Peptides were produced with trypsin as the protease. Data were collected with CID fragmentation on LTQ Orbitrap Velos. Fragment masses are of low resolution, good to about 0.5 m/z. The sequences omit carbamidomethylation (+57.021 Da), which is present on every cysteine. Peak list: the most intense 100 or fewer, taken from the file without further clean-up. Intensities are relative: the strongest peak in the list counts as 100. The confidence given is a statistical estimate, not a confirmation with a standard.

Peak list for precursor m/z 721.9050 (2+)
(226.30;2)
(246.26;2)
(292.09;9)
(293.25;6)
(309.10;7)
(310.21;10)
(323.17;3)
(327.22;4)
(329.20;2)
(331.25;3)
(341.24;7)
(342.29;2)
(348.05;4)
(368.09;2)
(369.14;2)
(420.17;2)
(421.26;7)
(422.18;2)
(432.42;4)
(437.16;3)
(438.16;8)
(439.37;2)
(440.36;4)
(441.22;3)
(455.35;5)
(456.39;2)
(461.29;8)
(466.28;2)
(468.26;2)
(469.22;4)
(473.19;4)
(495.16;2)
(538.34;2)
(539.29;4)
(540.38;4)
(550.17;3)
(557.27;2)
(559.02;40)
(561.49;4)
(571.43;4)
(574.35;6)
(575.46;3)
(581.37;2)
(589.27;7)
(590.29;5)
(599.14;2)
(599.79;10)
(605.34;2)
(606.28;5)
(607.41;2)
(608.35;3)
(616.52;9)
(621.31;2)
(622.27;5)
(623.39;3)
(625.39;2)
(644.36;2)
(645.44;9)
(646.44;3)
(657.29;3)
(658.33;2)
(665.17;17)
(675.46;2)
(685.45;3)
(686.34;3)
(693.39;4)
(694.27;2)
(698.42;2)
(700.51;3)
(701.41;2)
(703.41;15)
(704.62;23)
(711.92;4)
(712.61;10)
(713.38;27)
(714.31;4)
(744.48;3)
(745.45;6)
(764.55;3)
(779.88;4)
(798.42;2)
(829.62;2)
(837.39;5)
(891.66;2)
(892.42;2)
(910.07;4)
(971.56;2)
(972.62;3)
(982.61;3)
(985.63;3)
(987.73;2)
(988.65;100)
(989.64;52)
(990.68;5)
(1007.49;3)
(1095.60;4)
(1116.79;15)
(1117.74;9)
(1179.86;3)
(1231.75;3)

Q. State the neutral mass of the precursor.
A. 1441.795 Da, obtained as 2 × (m/z − 1.00728).

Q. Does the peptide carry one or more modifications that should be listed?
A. Negative.

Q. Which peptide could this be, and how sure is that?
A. NPDKPFVAILGGSK
Certainty: near certain

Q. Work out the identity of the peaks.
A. 461.29 y5; 574.35 y6; 645.44 y7; 744.48 y8; 891.66 y9; 988.65 y10; 1116.79 y11; 559.02 y11^2; 1231.75 y12; 616.52 y12^2; 665.17 y13^2; 327.22 b3; 455.35 b4; 798.42 b7; 982.61 b9; 1095.60 b10; 331.25 y4-NH3; 971.56 y10-NH3; 309.10 b3-H2O; 310.21 b3-NH3; 438.16 b4-NH3; 712.61 precursor-H2O^2; 456.39 b4 isotope; 646.44 y7 isotope; 989.64 y10 isotope; 1117.74 y11 isotope